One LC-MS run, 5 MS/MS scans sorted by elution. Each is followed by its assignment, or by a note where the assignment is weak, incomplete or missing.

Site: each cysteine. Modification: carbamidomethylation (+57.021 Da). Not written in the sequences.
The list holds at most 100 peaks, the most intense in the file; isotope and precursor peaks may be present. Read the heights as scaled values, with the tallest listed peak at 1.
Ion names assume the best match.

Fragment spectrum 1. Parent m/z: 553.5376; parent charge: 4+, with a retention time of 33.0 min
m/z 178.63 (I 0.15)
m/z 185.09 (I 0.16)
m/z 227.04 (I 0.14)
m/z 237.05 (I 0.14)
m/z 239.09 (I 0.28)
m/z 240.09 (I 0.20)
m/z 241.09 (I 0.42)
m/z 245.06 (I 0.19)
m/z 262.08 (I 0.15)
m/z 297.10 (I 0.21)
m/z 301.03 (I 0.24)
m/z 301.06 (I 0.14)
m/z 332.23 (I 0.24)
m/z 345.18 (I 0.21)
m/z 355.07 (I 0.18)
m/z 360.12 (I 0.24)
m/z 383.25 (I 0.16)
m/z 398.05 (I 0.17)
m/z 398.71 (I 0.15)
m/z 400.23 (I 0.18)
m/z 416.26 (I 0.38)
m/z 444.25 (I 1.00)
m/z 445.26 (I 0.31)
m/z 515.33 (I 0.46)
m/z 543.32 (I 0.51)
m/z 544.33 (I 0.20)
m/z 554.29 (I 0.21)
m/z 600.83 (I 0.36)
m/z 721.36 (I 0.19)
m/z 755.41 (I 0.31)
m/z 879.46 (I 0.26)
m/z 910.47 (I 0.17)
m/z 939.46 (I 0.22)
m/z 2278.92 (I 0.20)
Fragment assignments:
ion	m/z
y(3)	332.23
b(3)	345.18
PDM(ox) internal	360.12
a(4)	416.26
b(4)	444.25
b(4)+i	445.26
a(5)	515.33
b(5)	543.32
b(5)+i	544.33
b(7)	755.41
Suggested sequence: RSTVVPDM(ox)IGHTFAVHN(deam)GKK
Probability correct: 80%

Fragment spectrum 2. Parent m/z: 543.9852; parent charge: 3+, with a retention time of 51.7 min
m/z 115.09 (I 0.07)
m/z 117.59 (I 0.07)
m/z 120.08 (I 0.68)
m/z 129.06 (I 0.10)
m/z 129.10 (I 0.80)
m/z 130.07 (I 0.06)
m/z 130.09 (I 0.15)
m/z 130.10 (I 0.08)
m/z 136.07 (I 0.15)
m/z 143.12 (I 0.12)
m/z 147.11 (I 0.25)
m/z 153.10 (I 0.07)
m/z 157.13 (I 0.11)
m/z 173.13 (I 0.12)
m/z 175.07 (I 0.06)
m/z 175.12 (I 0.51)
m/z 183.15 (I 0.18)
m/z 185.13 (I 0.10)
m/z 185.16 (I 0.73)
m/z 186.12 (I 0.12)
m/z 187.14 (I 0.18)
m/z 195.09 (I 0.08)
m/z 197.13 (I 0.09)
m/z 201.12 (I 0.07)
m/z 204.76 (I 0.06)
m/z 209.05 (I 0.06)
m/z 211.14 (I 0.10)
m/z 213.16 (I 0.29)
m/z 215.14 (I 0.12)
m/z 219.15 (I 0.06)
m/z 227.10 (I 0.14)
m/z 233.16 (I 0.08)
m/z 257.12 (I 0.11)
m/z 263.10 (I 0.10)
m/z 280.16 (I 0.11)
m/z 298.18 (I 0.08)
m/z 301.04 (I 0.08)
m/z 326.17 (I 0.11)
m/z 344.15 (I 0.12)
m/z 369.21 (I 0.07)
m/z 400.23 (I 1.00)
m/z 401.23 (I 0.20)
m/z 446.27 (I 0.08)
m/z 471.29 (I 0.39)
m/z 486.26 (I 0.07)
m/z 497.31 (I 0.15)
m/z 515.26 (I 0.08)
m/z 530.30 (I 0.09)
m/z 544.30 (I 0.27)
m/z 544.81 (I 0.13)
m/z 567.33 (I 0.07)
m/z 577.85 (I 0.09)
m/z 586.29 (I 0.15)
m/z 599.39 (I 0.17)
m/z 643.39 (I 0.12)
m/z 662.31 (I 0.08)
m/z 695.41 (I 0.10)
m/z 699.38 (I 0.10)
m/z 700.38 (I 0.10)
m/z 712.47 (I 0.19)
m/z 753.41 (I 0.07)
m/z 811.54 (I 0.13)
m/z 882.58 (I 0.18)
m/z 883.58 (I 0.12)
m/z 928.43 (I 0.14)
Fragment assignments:
ion	m/z
Imm-F	120.08
y(1)-18	129.10
y(1)-17	130.09
y(1)-18+i	130.10
y(1)	147.11
a(2)	185.16
b(2)	213.16
GQA internal	257.12
SGQA internal	344.15
y(5)	471.29
y(10)-17(2+)	497.31
y(12)(2+)	577.85
y(6)	599.39
y(14)-17(2+)	700.38
y(7)	712.47
y(8)	811.54
y(9)	882.58
y(9)+i	883.58
Suggested sequence: VLFDSGQAVIKPAGVK at M+1
Probability correct: 99%
Modified residues: none | Elemental formula: C75H125N19O21 | Share of listed intensity explained: 43% | Cleavages seen: 8 of 15 | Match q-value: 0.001

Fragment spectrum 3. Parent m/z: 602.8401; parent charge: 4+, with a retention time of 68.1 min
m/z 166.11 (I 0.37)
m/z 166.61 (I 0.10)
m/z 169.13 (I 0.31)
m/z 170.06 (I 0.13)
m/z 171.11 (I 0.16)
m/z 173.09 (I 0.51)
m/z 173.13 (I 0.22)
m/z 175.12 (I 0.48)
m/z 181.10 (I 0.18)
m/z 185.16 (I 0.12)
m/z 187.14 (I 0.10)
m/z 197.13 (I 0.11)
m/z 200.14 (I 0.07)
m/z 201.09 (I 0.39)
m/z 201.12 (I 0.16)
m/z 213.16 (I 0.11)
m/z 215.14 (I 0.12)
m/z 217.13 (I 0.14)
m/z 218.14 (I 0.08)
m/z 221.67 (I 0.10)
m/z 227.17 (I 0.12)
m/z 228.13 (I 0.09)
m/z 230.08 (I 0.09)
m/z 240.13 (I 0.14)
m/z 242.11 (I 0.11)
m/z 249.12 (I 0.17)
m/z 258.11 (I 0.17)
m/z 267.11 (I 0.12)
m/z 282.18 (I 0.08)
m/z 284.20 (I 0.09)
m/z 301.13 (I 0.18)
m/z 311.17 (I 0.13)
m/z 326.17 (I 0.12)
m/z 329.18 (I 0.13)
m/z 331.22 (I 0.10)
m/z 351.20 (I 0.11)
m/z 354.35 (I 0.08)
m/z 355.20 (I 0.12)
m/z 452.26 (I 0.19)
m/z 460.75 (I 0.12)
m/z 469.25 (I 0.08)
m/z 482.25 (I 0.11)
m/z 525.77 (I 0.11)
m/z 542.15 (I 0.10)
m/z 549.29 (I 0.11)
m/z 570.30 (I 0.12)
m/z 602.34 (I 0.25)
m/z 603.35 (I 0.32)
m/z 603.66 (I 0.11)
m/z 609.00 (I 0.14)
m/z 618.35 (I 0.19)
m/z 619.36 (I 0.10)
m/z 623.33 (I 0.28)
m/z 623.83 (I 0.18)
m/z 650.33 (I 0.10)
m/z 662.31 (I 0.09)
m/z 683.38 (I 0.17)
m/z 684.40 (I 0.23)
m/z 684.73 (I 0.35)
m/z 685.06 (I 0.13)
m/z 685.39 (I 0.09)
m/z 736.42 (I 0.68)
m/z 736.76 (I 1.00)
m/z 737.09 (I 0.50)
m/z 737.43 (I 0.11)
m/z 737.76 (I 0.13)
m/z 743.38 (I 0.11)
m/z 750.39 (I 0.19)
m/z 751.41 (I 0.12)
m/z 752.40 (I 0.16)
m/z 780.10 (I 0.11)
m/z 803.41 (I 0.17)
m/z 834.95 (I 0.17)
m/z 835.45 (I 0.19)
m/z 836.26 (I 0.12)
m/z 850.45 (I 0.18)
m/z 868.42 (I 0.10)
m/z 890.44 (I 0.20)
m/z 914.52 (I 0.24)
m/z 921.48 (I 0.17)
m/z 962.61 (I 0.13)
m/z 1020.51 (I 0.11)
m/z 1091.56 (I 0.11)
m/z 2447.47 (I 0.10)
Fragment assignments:
ion	m/z
y(2)(2+)	166.11
y(2)(2+)+i	166.61
a(2)	173.09
y(1)	175.12
b(2)	201.09
PAA internal	240.13
b(3)	258.11
ALP internal	282.18
PAAA internal	311.17
PVE internal	326.17
y(2)	331.22
y(7)(2+)	460.75
y(16)(3+)	609.00
y(10)(2+)	623.33
y(10)(2+)+i	623.83
y(18)(3+)	684.40
y(18)(3+)+i	684.73
y(18)(3+)+2i	685.06
y(20)(3+)	736.42
y(20)(3+)+i	736.76
y(20)(3+)+2i	737.09
y(20)(3+)+3i	737.43
y(15)(2+)	834.95
y(15)(2+)+i	835.45
Suggested sequence: AEGVLIRPAAALPVEIYSPERR at M+1
Probability correct: 80%

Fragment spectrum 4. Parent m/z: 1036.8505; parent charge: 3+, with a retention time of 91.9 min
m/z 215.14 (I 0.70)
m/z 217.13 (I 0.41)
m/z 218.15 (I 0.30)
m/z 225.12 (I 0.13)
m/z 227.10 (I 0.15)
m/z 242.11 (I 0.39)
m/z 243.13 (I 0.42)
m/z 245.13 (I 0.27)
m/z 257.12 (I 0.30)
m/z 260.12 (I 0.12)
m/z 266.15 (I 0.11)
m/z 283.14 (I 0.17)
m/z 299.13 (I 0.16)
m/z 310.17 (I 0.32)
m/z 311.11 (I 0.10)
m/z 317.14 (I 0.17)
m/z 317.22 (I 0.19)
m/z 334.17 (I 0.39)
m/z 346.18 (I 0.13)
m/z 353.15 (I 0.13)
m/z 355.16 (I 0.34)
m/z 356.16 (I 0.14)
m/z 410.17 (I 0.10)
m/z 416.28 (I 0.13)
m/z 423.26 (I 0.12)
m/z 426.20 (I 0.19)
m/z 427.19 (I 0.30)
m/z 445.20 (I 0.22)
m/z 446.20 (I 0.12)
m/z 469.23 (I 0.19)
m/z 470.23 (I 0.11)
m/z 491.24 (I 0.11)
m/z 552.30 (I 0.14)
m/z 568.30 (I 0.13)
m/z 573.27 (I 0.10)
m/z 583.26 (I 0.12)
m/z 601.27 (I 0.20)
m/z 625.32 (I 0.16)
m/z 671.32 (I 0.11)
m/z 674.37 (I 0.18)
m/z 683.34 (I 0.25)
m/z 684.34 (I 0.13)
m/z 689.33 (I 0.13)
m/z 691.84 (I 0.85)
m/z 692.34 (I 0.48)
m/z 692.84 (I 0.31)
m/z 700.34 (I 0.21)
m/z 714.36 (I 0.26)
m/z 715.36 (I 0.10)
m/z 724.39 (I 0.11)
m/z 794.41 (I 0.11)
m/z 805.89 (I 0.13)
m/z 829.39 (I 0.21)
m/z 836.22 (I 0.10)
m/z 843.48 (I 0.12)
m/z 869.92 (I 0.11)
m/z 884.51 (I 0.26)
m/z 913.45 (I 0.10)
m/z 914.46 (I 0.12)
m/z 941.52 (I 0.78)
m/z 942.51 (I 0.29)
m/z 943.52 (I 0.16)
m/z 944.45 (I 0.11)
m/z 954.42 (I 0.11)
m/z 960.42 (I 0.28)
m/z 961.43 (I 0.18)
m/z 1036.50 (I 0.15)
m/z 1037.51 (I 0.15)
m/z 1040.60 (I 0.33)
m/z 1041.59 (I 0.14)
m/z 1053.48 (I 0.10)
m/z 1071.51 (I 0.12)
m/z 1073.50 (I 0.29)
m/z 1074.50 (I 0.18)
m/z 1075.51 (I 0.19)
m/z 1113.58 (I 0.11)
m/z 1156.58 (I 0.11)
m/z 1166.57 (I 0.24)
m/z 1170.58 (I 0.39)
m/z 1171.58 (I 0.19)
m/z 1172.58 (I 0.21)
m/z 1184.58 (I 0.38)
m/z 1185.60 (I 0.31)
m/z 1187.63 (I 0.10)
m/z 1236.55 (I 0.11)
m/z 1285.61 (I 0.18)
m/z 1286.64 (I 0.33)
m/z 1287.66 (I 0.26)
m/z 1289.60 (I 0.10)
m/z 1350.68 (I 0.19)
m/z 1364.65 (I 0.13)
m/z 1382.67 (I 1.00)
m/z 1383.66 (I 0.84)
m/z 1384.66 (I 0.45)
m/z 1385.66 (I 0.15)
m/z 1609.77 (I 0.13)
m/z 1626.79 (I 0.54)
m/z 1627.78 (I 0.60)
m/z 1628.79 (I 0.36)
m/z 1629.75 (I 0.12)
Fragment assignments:
ion	m/z
a(2)	215.14
y(2)	218.15
b(2)-18	225.12
b(2)	243.13
y(3)	317.22
PEQ internal	355.16
PEQ internal+i	356.16
YM(ox)V internal	410.17
y(4)	416.28
PEQA internal	426.20
PIEE internal	469.23
PIEE internal+i	470.23
PIEEV internal	568.30
PEQAF internal	573.27
y(6)	674.37
b(15)-18(2+)	869.92
y(8)	884.51
y(16)(2+)	913.45
y(9)	941.52
y(10)	1040.60
y(10)+i	1041.59
b(9)-18	1053.48
b(9)	1071.51
b(10)-18	1166.57
y(11)-17	1170.58
y(11)-17+i	1171.58
y(11)-17+2i	1172.58
b(10)	1184.58
y(11)	1187.63
y(12)	1350.68
b(14)	1609.77
Suggested sequence: EILDGKYDHLPEQAFYM(ox)VGPIEEVVAK at M+2
Probability correct: 99%
Modified residues: oxidation on M17 | Elemental formula: C142H216N32O44S | Share of listed intensity explained: 30% | Cleavages seen: 14 of 26 | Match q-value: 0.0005

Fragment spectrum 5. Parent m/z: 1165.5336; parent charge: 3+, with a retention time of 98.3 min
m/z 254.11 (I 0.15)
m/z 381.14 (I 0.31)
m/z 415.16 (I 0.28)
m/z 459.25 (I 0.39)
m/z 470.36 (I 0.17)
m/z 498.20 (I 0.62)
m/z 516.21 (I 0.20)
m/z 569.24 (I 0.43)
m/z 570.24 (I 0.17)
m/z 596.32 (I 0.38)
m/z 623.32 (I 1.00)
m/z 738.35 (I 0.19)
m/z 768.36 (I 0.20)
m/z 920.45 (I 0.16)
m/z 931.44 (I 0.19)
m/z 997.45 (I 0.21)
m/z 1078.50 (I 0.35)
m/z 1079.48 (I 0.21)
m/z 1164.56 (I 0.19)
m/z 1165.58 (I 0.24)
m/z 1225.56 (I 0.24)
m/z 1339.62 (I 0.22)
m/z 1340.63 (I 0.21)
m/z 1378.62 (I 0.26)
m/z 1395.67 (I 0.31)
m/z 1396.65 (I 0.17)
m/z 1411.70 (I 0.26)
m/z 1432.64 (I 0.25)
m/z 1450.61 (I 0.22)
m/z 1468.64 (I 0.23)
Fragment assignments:
ion	m/z
b(3)-18	254.11
y(4)	459.25
y(5)	596.32
y(7)	768.36
y(8)	931.44
b(10)	1078.50
y(19)(2+)	1079.48
y(10)	1225.56
y(11)	1339.62
y(12)-17	1450.61
Suggested sequence: EAAGTFEQLMKEYGDQGAVQNFFYGDHPTNK at M+2
Probability correct: 90%
Modified residues: none | Elemental formula: C155H222N40O51S | Share of listed intensity explained: 30% | Cleavages seen: 8 of 30 | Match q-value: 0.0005

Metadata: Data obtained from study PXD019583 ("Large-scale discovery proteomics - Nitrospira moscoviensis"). The sample is from Nitrospira moscoviensis. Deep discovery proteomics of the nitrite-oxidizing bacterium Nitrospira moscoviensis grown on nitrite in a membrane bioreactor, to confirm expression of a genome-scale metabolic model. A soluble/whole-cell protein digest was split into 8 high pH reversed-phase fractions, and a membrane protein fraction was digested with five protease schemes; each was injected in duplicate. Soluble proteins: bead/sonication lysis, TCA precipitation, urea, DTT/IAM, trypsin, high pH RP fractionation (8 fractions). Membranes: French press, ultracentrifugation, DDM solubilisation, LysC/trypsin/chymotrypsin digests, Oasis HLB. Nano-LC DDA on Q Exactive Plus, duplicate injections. Sample details: run type: fraction series; strain: M-1; genome: NZ_CP011801.1; material: cells; medium: NOB mineral salts medium with nitrite; setting: membrane bioreactor, steady state; extract: soluble protein fraction, high pH reversed-phase fractionated; fraction: high pH fraction 6. The peptides result from digestion with trypsin.